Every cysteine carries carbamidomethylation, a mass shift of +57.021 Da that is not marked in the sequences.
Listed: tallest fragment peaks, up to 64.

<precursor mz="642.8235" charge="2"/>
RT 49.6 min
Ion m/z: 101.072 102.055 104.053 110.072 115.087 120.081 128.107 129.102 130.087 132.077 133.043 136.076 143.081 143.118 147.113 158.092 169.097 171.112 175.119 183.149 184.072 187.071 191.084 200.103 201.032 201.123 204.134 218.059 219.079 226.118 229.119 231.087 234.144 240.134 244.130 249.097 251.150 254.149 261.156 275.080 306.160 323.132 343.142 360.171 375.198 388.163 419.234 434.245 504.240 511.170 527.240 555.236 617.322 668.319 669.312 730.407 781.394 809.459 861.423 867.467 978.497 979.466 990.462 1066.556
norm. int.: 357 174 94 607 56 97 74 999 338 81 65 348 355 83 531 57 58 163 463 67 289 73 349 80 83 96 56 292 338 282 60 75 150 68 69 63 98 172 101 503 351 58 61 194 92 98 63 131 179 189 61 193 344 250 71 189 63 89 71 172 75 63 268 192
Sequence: SMAQHLIENNK 99%
Formula: C53H89N17O18S | Calculated monoisotopic mass: 1283.6292 Da | Matched intensity: 50% | Bonds covered: 8 of 10 | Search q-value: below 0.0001 | Protein: Dedicator of cytokinesis protein 9 (Dock9, Q8BIK4) | Neutral mass: 1283.632 Da
Peak labels: 101.072 (imm(Q)); 102.055 (imm(E)); 104.053 (imm(M)); 110.072 (imm(H)); 129.102 (y1-H2O); 130.087 (y1-NH3); 147.113 (y1); 191.084 (a2); 219.079 (b2); 244.130 (y2-NH3); 261.156 (y2); 375.198 (y3); 434.245 (y7++); 504.240 (y4); 527.240 (a5); 555.236 (b5); 617.322 (y5); 668.319 (b6); 730.407 (y6); 781.394 (b7); 867.467 (y7); 978.497 (y8-NH3); 1066.556 (y9)

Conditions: Organism of origin: Mus musculus. Conditions of this sample: material: whole brain lysate immunoprecipitate; treatment: anti-Gαo IP, GTPγS; dose: 100 µM nucleotide; extract: gel plug in-gel tryptic digest. The sample was digested using trypsin. The instrument in this experiment was Q Exactive Plus.